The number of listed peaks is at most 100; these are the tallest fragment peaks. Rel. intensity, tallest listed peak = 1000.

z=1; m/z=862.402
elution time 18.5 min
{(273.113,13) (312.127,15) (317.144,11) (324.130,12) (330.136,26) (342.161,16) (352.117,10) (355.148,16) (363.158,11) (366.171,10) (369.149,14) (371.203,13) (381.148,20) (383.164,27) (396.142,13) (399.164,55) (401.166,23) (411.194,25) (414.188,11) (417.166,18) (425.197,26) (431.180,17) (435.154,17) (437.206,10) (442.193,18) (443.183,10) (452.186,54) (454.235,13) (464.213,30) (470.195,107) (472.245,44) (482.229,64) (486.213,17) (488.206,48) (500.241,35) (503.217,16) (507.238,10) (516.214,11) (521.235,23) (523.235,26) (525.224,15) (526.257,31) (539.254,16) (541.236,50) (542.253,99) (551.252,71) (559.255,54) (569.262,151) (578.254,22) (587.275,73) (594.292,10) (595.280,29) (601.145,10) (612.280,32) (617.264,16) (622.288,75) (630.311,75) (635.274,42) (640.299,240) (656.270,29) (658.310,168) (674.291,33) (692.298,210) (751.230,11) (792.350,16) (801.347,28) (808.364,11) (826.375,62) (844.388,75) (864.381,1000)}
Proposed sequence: AVGGGGTSAW
Confidence: secure
Modifications: none | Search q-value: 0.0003 | Protein's organism: Homo sapiens | Neutral mass: 861.395 Da | Order not shown by the fragments: A1-V2
Labelled peaks:
273.113  int. GGGT
317.144  int. GTSA
363.158  y3
464.213  y4
472.245  a7
482.229  b7-18
500.241  b7
503.217  y5-18
521.235  y5
569.262  b8-18
578.254  y6
587.275  b8
617.264  y7-18
630.311  a9
635.274  y7
640.299  b9-18
658.310  b9
674.291  y8-18
692.298  y8
844.388  p-18

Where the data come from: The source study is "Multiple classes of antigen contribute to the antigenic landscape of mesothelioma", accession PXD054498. The biological source of the sample is Homo sapiens. Sample details: material: pleural effusion cells; clinical group: epithelioid malignant pleural mesothelioma; extract: HLA class I peptides (W6/32 immunoprecipitation). Keep in mind that nobody digested this sample with a protease before measuring it. Recorded on Bruker Daltonics timsTOF series.